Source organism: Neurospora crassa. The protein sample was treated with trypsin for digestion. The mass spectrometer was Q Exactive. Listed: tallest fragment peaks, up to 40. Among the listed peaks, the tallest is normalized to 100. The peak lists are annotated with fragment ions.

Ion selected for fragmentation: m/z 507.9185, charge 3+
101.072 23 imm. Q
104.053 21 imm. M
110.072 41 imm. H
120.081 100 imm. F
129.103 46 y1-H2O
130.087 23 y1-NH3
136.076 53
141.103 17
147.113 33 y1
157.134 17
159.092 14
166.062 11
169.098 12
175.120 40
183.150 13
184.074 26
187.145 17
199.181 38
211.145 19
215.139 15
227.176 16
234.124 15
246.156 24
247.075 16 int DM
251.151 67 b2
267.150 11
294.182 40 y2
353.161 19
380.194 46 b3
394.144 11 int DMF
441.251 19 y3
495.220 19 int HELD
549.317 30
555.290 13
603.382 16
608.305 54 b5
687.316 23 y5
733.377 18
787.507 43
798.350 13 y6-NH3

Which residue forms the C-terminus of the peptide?
Lysine (K).

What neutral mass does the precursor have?
The neutral mass is 1520.734 Da, from (m/z − 1.00728) × 3.

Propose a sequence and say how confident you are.
LHELDVQDMFFK
Est. probability: 0.99

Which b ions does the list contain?
b2, b3 and b5.